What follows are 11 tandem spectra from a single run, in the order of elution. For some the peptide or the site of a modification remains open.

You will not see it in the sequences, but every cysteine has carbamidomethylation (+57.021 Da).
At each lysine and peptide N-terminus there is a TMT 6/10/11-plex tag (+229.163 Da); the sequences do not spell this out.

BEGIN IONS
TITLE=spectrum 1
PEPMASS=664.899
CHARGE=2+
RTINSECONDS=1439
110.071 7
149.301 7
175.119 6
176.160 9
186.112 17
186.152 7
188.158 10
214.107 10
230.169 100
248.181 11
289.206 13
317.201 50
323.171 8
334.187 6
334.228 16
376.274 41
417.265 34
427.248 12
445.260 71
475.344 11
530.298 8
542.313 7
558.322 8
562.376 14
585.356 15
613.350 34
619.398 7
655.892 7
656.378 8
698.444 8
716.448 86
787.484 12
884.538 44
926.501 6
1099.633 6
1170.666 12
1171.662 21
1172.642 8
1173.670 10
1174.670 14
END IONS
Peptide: SQPAPGSVK
Probability: 99%
Cleavage: one end was not made by the enzyme
Assigned peaks:
m/z 376.274: y1
m/z 475.344: y2
m/z 562.376: y3
m/z 619.398: y4
m/z 716.448: y5
m/z 787.484: y6
m/z 884.538: y7
m/z 317.201: b1
m/z 445.260: b2
m/z 542.313: b3
m/z 613.350: b4
m/z 698.444: y5-H2O
m/z 427.248: b2-H2O
m/z 289.206: a1
m/z 417.265: a2
m/z 585.356: a4
m/z 655.892: precursor-H2O++
m/z 323.171: int(PAPG)
m/z 230.169: intact tag

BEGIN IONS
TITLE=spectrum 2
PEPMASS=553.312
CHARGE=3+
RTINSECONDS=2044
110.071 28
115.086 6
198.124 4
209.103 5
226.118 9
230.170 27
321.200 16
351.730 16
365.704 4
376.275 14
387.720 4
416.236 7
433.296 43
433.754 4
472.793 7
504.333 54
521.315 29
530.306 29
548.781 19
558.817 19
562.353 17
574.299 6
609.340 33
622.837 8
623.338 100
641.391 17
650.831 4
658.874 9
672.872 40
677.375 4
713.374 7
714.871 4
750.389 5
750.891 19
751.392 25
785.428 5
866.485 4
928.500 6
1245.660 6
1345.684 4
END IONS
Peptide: GASERPGPDWK
Probability: 85%
Protein match: Microtubule cross-linking factor 2 (Mtcl2, E1U8D0)
Assigned peaks:
m/z 376.275: y1
m/z 562.353: y2
m/z 677.375: y3
m/z 387.720: y4++
m/z 416.236: y5++
m/z 928.500: y6
m/z 574.299: b4
m/z 365.704: b5++
m/z 548.781: b9++
m/z 713.374: b5-NH3
m/z 230.170: intact tag

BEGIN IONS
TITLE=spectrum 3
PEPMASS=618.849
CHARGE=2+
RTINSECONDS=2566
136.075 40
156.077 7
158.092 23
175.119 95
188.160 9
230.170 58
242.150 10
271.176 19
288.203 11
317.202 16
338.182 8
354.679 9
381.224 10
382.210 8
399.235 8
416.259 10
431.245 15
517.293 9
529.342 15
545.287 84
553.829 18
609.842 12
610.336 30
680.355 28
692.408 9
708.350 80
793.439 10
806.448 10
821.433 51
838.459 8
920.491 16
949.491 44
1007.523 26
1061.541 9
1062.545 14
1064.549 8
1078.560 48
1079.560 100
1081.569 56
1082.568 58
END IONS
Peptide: SNNYLQIR
Probability: 99%
Cleavage: one end was not made by the enzyme
Assigned peaks:
m/z 175.119: y1
m/z 288.203: y2
m/z 416.259: y3
m/z 529.342: y4
m/z 692.408: y5
m/z 806.448: y6
m/z 920.491: y7
m/z 317.202: b1
m/z 431.245: b2
m/z 545.287: b3
m/z 708.350: b4
m/z 821.433: b5
m/z 949.491: b6
m/z 158.092: y1-NH3
m/z 271.176: y2-NH3
m/z 399.235: y3-NH3
m/z 517.293: a3
m/z 680.355: a4
m/z 793.439: a5
m/z 609.842: precursor-H2O++
m/z 610.336: precursor-NH3++
m/z 242.150: int(LQ)
m/z 136.075: immonium Y
m/z 230.170: intact tag

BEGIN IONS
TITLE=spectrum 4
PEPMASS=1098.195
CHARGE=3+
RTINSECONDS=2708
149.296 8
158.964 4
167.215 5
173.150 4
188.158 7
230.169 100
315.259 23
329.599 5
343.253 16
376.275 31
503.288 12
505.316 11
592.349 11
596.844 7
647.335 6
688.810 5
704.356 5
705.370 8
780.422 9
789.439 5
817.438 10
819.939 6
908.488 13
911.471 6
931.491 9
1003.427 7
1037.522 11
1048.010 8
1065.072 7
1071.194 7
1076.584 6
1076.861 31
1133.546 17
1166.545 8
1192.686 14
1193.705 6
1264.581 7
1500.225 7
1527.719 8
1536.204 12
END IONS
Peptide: ICGSGLNSDMM[Oxidation]ENNKEEGASTSEK picked at isotope +1
Probability: 85%
Alternatives: ICGSGLNSDM[Oxidation]MENNKEEGASTSEK picked at isotope +1, probability 5%
These differ only in where the modification sits.
Protein match: Transcriptional regulator ATRX (Atrx, Q61687)
Assigned peaks for the first candidate:
m/z 376.275: y1
m/z 505.316: y2
m/z 592.349: y3
m/z 780.422: y5
m/z 908.488: y7
m/z 1037.522: y8
m/z 343.253: b1
m/z 503.288: b2
m/z 647.335: b4
m/z 704.356: b5
m/z 817.438: b6
m/z 931.491: b7
m/z 1133.546: b9
m/z 1264.581: b10
m/z 315.259: a1
m/z 230.169: intact tag

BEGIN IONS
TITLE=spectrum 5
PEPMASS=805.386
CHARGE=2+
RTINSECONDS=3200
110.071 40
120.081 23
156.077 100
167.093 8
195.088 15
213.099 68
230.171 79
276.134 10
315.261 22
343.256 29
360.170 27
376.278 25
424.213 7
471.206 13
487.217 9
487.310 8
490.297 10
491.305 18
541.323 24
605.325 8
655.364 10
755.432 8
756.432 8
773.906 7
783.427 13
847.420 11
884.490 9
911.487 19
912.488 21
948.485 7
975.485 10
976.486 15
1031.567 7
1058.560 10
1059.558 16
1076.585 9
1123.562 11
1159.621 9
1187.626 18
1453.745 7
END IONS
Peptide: LM[Oxidation]DNQQFQFGH
Probability: 99%
Protein match: Alkyldihydroxyacetonephosphate synthase, peroxisomal (Agps, Q8C0I1); Cleavage: one end was not made by the enzyme
Assigned peaks:
m/z 156.077: y1
m/z 213.099: y2
m/z 360.170: y3
m/z 343.256: b1
m/z 490.297: b2
m/z 605.325: b3
m/z 847.420: b5
m/z 975.485: b6
m/z 195.088: y2-H2O
m/z 471.206: y4-NH3
m/z 541.323: b3-CH4SO
m/z 655.364: b4-CH4SO
m/z 783.427: b5-CH4SO
m/z 911.487: b6-CH4SO
m/z 1058.560: b7-CH4SO
m/z 315.261: a1
m/z 276.134: int(QF)
m/z 110.071: immonium H
m/z 120.081: immonium F
m/z 230.171: intact tag
m/z 912.488: b6-CH4SO isotope

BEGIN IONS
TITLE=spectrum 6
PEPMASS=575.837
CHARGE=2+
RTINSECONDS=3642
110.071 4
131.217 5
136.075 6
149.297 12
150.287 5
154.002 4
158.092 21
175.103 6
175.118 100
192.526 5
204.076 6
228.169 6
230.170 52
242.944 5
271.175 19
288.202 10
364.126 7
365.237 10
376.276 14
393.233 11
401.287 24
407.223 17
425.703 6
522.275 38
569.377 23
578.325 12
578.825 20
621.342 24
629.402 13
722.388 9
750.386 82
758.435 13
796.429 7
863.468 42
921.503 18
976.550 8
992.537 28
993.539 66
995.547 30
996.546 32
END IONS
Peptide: YEVELLR
Probability: 99%
Cleavage: one end was not made by the enzyme
Assigned peaks:
m/z 175.118: y1
m/z 288.202: y2
m/z 401.287: y3
m/z 629.402: y5
m/z 758.435: y6
m/z 393.233: b1
m/z 522.275: b2
m/z 621.342: b3
m/z 750.386: b4
m/z 863.468: b5
m/z 976.550: b6
m/z 158.092: y1-NH3
m/z 271.175: y2-NH3
m/z 365.237: a1
m/z 722.388: a4
m/z 136.075: immonium Y
m/z 230.170: intact tag

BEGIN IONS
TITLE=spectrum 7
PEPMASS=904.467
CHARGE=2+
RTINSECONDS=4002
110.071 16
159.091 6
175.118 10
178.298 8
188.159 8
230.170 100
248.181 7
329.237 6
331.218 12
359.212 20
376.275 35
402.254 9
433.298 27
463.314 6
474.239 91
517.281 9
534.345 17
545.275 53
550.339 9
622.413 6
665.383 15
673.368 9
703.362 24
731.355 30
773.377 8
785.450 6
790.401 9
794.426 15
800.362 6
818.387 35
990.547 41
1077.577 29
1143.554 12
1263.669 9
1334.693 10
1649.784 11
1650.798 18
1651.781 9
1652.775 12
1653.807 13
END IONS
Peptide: EDAWSPVEMTGK
Probability: 99%
Protein match: Regulator of chromosome condensation (Rcc1, Q8VE37); Cleavage: one end was not made by the enzyme
Assigned peaks:
m/z 376.275: y1
m/z 433.298: y2
m/z 534.345: y3
m/z 665.383: y4
m/z 794.426: y5
m/z 990.547: y7
m/z 1077.577: y8
m/z 1263.669: y9
m/z 1334.693: y10
m/z 359.212: b1
m/z 474.239: b2
m/z 545.275: b3
m/z 731.355: b4
m/z 818.387: b5
m/z 1143.554: b8
m/z 331.218: a1
m/z 517.281: a3
m/z 703.362: a4
m/z 159.091: immonium W
m/z 230.170: intact tag

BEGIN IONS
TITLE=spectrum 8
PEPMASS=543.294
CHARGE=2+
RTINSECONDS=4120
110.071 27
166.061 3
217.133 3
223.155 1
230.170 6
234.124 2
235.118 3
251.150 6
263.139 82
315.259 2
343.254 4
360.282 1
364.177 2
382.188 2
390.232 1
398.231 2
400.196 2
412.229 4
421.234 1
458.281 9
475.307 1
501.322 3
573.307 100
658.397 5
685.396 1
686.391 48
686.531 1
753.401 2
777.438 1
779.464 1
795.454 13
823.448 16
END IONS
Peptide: LDDIHPF
Probability: 95%
Cleavage: one end was not made by the enzyme
Assigned peaks:
m/z 263.139: y2
m/z 400.196: y3
m/z 343.254: b1
m/z 458.281: b2
m/z 573.307: b3
m/z 686.391: b4
m/z 823.448: b5
m/z 412.229: b5++
m/z 382.188: y3-H2O
m/z 315.259: a1
m/z 658.397: a4
m/z 795.454: a5
m/z 223.155: int(IH-CO)
m/z 235.118: int(HP)
m/z 251.150: int(IH)
m/z 110.071: immonium H
m/z 230.170: intact tag

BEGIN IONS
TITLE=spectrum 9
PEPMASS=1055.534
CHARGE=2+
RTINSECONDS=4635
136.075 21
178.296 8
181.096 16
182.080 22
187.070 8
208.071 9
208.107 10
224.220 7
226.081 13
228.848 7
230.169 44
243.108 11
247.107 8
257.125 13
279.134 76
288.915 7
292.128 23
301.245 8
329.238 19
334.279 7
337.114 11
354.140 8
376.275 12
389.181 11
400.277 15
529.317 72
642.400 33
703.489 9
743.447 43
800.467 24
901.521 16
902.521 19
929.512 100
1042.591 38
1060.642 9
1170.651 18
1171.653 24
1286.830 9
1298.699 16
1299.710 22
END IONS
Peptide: VAEITGEIQQYQNQPY
Probability: 99%
Cleavage: one end was not made by the enzyme
Assigned peaks:
m/z 182.080: y1
m/z 279.134: y2
m/z 329.238: b1
m/z 400.277: b2
m/z 529.317: b3
m/z 642.400: b4
m/z 743.447: b5
m/z 800.467: b6
m/z 929.512: b7
m/z 1042.591: b8
m/z 1170.651: b9
m/z 1298.699: b10
m/z 389.181: y3-H2O
m/z 301.245: a1
m/z 901.521: a7
m/z 187.070: int(GE)
m/z 243.108: int(QN)
m/z 257.125: int(QQ)
m/z 292.128: int(QY)
m/z 136.075: immonium Y
m/z 230.169: intact tag
m/z 1171.653: b9 isotope
m/z 1299.710: b10 isotope

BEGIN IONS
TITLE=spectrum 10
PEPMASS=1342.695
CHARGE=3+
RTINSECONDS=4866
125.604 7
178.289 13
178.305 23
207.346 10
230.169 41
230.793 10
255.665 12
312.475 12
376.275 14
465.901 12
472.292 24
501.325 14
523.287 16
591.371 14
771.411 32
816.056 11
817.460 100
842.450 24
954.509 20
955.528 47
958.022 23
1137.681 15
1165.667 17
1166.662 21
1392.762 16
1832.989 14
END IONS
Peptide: LEPSDALPLPSNSETNSEPPTLNPVELHPEQSK picked at isotope +1
Probability: 85%
Protein match: Isoform 2 of Bromodomain-containing protein 1 (Brd1, G5E8P1-2)
Assigned peaks:
m/z 376.275: y1
m/z 591.371: y3
m/z 817.460: y5
m/z 954.509: y6
m/z 1392.762: y10
m/z 958.022: y15++
m/z 472.292: b2
m/z 771.411: b5
m/z 842.450: b6
m/z 955.528: b7
m/z 1165.667: b9
m/z 523.287: int(PPTLN)
m/z 230.169: intact tag
m/z 1166.662: b9 isotope

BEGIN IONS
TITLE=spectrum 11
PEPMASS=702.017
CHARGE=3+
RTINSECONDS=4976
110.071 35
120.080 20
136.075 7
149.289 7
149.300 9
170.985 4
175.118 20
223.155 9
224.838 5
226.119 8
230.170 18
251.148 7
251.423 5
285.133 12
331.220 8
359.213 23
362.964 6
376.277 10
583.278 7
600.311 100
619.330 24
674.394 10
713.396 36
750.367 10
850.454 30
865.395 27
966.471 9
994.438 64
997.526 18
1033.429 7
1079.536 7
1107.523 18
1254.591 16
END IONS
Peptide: EPYMDEIFHLPQAQ[Deamidated]R
Probability: 60%
Alternatives: EPYMDEIFHLPQ[Deamidated]AQR, probability 35%
These differ only in where the modification sits.
Assigned peaks for the first candidate:
m/z 175.118: y1
m/z 600.311: y5
m/z 713.396: y6
m/z 850.454: y7
m/z 997.526: y8
m/z 359.213: b1
m/z 619.330: b3
m/z 750.367: b4
m/z 865.395: b5
m/z 994.438: b6
m/z 1107.523: b7
m/z 1254.591: b8
m/z 583.278: y5-NH3
m/z 331.220: a1
m/z 223.155: int(HL-CO)
m/z 226.119: int(PQ)
m/z 251.148: int(HL)
m/z 285.133: int(FH)
m/z 110.071: immonium H
m/z 120.080: immonium F
m/z 136.075: immonium Y
m/z 230.170: intact tag

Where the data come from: Species in the dataset: Homo sapiens and Mus musculus. Experimental condition: method: TMT isobaric labelling, high pH reversed-phase fractionation, nanoLC-MS/MS DDA; fraction: fraction 10. The protein sample was treated with trypsin for digestion. Note that fragmentation was by HCD.